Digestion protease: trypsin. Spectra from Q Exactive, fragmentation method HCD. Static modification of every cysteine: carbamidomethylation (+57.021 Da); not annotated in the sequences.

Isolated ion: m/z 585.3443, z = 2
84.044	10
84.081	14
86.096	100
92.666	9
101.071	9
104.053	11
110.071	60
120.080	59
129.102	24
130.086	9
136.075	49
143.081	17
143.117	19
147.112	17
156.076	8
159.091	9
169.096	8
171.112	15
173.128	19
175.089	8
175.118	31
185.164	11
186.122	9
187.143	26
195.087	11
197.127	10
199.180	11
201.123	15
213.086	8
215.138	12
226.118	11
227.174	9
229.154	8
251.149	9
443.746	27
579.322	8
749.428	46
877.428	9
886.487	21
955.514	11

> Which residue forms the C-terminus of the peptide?
That is arginine (R).

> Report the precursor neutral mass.
1168.674 Da, where the mass equals 2 times (m/z − 1.00728).

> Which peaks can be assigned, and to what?
175.12 is y1 | 579.32 is y5 | 886.49 is y8 | 443.75 is y8^2+ | 171.11 is b2 | 749.43 is b8 | 143.12 is a2 | 195.09 is internal-HG | 199.18 is internal-LI-CO | 227.17 is internal-LI | 251.15 is internal-IH | 86.10 is imm(L/I) | 110.07 is imm(H) | 120.08 is imm(F)

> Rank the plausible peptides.
  GLIHGIASFVR, probability 99%

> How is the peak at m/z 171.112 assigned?
m/z 171.112 is labelled b2, which refers to the first 2 residues (GL), charge 1+.

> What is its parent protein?
Neutrophil elastase (ELANE, P08246), residues 210 to 220.

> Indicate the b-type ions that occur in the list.
b2 and b8.